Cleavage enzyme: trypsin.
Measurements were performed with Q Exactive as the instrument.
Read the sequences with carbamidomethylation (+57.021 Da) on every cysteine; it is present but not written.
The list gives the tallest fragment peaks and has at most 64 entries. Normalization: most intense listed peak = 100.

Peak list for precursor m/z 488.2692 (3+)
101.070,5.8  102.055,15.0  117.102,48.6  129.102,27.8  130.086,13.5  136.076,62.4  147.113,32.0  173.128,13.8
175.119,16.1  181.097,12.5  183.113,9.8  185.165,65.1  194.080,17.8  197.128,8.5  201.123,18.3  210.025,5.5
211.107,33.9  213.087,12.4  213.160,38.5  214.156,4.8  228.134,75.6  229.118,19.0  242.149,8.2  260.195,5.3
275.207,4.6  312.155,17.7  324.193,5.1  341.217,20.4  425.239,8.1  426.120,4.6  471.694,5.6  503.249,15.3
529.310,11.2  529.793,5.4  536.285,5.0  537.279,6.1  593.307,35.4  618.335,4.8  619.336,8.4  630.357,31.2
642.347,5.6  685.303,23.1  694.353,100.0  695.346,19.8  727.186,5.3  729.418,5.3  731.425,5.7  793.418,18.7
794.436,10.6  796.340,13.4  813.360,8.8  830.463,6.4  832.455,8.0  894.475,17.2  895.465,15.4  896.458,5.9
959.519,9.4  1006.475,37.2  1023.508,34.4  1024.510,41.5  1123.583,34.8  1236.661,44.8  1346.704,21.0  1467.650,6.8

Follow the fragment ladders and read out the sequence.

In neutral form, the 3+ precursor at m/z 488.2692 has a mass of 1461.786 Da.

y ions: C-terminus first, starting mass water plus a proton (19.018):
y1 147.113: +128.095 = K
y2 275.207: +128.094 = K
y4 536.285: +261.078 = perhaps C(+57.02) + T, or M(+15.99) + N (order unknown)
y5 593.307: +57.022 = G
y6 694.353: +101.046 = T
y7 793.418: +99.065 = V
y8 894.475: +101.057 = T
y9 1023.508: +129.033 = E
Interval from the last y ion to the full peptide (MH+): 439.29 = an open gap

Stepping through the b ions from the N-terminus, beginning from a proton (1.007):
b2 228.134: +227.127 = perhaps A + R, or L/I + N, or Q + V (order unknown)
b3 341.217: +113.083 = L/I

Joining the ladders at b 341.217 and y 1023.508: 99.08 = V

From these steps alone: [227.127 Da]LVETVTG[261.078 Da]KK. L = Leu or Ile.

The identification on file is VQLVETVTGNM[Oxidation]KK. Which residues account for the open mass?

227.127 Da is VQ, whose residues add up to 227.127.
261.078 Da is NM[Oxidation], whose residues add up to 261.078.
The peptide's calculated mass is 1461.786 Da.

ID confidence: 99%
Interpreted peaks: 101.070 [Q immonium] | 102.055 [E immonium] | 129.102 [y_1-H2O] | 130.086 [y_1-NH3] | 147.113 [y_1] | 211.107 [b_2-NH3] | 228.134 [b_2] | 275.207 [y_2] | 324.193 [b_3-NH3] | 341.217 [b_3] | 503.249 [y_9-H2O(2+)] | 529.310 [y_5-CH4SO] | 536.285 [y_4] | 593.307 [y_5] | 618.335 [y_11(2+)] | 630.357 [y_6-CH4SO] | 694.353 [y_6] | 793.418 [y_7] | 894.475 [y_8] | 959.519 [y_9-CH4SO] | 1006.475 [y_9-NH3] | 1023.508 [y_9] | 1024.510 [y_9 M+1] | 1346.704 [y_12-NH3]